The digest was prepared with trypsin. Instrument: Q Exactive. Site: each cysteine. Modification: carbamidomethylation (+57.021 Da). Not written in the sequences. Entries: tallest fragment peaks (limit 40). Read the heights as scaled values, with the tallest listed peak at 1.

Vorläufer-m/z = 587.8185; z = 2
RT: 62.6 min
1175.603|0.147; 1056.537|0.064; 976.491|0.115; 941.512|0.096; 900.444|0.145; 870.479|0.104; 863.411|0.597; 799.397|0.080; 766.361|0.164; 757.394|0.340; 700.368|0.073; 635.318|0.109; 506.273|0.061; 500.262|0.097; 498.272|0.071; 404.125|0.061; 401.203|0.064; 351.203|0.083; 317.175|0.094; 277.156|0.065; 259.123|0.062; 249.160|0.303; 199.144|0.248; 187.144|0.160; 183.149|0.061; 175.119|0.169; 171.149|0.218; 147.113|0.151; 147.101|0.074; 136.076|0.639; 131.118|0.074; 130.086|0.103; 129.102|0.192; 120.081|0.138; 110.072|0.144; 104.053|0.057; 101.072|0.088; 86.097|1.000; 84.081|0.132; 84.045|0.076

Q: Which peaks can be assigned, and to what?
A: y1 at 175.12; y4 at 506.27; y5 at 635.32; y6 at 766.36; y7 at 863.41; y8 at 976.49; b2 at 199.14; a2 at 171.15; imm. E-H2O at 84.05; imm. L/I at 86.10; imm. M at 104.05

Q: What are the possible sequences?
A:
1. VVLPMEMTVR (99%)
Looks chimeric with: ICDQWDALGSLTHSR (3+), giving y7 at 757.39; y8 at 870.48; y9 at 941.51; y10 at 1056.54